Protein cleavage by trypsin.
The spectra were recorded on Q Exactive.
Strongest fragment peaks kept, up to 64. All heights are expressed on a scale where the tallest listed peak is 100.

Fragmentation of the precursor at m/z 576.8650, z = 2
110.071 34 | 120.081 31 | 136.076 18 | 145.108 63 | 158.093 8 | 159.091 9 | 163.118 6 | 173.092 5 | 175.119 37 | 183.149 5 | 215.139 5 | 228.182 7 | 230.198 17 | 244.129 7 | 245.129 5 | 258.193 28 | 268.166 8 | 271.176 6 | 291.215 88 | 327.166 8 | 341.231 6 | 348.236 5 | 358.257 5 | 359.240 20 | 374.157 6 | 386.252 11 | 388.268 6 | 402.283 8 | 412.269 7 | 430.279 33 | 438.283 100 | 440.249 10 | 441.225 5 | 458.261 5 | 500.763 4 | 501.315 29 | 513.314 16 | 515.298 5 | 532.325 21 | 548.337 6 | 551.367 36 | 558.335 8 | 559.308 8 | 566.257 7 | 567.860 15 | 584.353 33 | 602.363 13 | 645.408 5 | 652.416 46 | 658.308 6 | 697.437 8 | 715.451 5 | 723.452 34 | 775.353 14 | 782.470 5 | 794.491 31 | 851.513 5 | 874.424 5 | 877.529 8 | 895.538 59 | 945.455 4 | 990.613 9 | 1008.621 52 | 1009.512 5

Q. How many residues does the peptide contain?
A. Length: 8 residues.

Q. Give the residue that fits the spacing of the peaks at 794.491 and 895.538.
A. Peak-to-peak difference 101.047; matches threonine (T), residue mass 101.048.

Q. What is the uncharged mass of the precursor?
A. 1151.715 Da, calculated as (m/z − 1.00728) × 2.

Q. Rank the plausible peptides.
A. [iTRAQ4plex]-LTAATLFK[iTRAQ4plex]
Match confidence: 0.99

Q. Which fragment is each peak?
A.
291.22  y1
438.28  y2
551.37  y3
652.42  y4
723.45  y5
794.49  y6
895.54  y7
258.19  b1
359.24  b2
430.28  b3
501.32  b4
602.36  b5
715.45  b6
877.53  y7-18
341.23  b2-18
412.27  b3-18
584.35  b5-18
697.44  b6-18
230.20  a1
402.28  a3
567.86  precursor-18^2+
173.09  internal TA
215.14  internal TL
244.13  internal TAA
120.08  imm. F
145.11  cleaved tag

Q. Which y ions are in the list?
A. y1, y2, y3, y4, y5, y6 and y7.

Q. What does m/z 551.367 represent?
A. Peak at m/z 551.367, assigned y3: the last 3 residues (LFK), charge 1+.

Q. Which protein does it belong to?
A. Unconventional myosin-Id (Myo1d, Q5SYD0), residues 562 to 569.

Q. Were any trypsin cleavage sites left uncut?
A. None present.